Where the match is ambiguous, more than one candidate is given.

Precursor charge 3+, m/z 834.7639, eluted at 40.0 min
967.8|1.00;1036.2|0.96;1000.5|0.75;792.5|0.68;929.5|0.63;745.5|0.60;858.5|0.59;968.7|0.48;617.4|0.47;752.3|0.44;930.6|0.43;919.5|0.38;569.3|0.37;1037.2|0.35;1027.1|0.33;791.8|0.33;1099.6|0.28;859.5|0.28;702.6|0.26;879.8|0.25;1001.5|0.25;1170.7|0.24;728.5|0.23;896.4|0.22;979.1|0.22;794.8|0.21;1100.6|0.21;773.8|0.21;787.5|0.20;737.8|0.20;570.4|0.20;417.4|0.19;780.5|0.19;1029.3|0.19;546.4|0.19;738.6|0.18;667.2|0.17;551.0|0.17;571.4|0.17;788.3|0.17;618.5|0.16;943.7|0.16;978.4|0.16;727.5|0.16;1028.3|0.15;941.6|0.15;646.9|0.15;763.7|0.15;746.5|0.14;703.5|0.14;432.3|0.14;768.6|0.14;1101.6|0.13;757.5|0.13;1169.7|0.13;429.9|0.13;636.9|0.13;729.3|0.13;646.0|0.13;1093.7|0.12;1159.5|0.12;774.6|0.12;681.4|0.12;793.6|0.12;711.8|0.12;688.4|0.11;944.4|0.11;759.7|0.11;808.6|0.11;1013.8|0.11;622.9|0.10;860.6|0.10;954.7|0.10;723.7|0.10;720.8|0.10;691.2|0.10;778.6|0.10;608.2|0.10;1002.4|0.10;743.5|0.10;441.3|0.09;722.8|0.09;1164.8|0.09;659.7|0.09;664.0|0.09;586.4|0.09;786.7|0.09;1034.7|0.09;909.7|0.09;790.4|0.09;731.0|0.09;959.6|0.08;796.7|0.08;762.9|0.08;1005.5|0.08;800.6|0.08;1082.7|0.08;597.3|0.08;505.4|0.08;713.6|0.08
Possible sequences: {"KSTDHPKYSDMIVAAIQAEKNR": "confident"}
PTMs: none
Chemical formula: C107H176N32O35S
Calculated monoisotopic mass: 2501.2697 Da
Explained intensity: 46%
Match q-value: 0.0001
Source protein: Histone H1.0 (H1-0, P07305)
Organism: Homo sapiens
Order not shown by the fragments: K1-T3, P6-D10, K20-N21
Explained peaks:
- y17^2+, 967.8
- y18^2+, 1036.2
- y9, 1000.5
- y8, 929.5
- y6, 745.5
- y7, 858.5
- y5, 617.4
- b13^2+, 752.3
- y8 isotope, 930.6
- b5, 569.3
- y10, 1099.6
- y7 isotope, 859.5
- b12^2+, 702.6
- y9 isotope, 1001.5
- b18^2+, 979.1
- y10 isotope, 1100.6
- b14^2+, 787.5
- y3, 417.4
- y4, 546.4
- y5 isotope, 618.5
- b17^2+, 943.7
- y6 isotope, 746.5
- b4, 432.3
- b11^2+, 646.0
- y19^2+, 1093.7
- b10, 1159.5
- b21^2+, 1164.8

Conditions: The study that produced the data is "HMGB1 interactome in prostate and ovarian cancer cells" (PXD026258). Sample origin: Homo sapiens. The sample: material: cancer cells. Proteins were subjected to digestion with trypsin. Fragmentation: CID; instrument: LTQ Orbitrap Velos. MS2 resolution: low (0.5 m/z tolerance).